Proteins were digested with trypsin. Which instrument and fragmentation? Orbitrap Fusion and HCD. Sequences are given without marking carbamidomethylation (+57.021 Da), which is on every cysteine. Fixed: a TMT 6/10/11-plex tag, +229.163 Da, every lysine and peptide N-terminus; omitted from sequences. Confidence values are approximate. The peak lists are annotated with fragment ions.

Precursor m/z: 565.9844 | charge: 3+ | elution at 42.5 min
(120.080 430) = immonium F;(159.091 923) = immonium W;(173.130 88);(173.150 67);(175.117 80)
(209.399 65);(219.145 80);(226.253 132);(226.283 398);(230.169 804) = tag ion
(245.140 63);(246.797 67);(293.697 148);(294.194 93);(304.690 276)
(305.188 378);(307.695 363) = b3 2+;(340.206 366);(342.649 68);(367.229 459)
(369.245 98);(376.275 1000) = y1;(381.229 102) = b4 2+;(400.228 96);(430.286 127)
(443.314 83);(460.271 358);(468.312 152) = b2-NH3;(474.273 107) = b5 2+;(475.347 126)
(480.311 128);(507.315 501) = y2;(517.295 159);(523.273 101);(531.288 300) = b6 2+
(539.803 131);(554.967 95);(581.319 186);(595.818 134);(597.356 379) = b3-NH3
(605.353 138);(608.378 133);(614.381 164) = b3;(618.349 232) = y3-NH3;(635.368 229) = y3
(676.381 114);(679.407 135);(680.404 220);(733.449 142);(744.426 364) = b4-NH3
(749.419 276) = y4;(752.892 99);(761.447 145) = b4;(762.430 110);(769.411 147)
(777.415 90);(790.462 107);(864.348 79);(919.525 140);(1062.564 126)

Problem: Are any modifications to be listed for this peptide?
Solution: No modification to report.

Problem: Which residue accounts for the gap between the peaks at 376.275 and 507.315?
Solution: The separation is 131.040, consistent with methionine (M) at residue mass 131.040.

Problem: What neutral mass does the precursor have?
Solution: Multiplying (m/z − 1.00728) by 3 gives a neutral mass of 1694.931 Da.

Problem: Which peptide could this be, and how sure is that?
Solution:
1) RVEFWNQMK (confident, 99%)

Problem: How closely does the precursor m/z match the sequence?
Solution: Using the theoretical m/z of 565.9850, one obtains an error of -1.1 ppm.

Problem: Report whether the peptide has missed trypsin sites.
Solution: Number missed: 1, directly after R1.